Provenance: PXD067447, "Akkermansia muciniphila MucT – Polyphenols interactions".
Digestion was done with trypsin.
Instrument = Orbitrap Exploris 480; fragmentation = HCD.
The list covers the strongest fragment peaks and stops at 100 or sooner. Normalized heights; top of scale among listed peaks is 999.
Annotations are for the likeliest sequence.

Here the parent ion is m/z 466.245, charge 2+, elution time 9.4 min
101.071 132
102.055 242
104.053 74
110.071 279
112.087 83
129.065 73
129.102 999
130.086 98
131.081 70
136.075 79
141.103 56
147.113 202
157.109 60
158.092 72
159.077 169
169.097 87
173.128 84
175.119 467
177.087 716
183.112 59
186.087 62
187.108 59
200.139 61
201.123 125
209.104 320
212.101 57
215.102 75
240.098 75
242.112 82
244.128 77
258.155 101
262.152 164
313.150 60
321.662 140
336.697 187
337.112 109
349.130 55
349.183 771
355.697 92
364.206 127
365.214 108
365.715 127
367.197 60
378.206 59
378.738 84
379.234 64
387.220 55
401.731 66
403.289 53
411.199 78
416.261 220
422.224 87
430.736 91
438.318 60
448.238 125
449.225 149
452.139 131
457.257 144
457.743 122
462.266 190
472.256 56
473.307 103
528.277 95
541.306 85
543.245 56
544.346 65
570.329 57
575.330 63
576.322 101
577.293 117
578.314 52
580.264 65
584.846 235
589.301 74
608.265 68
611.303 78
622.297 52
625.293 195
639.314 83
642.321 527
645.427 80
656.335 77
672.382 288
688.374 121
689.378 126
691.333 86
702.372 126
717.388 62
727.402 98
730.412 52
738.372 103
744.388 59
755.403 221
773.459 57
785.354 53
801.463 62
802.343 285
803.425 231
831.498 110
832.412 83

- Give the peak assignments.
    159.077 y2-H2O
  177.087 y2
  187.108 a2
  215.102 b2
  313.150 b6-NH3²⁺
  321.662 b6²⁺
  378.206 b7²⁺
  528.277 b5
  625.293 b6-NH3
  642.321 b6
  717.388 y7
  738.372 b7-NH3
  755.403 b7
  832.412 y8

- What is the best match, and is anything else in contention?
  VDKNANISA 0.99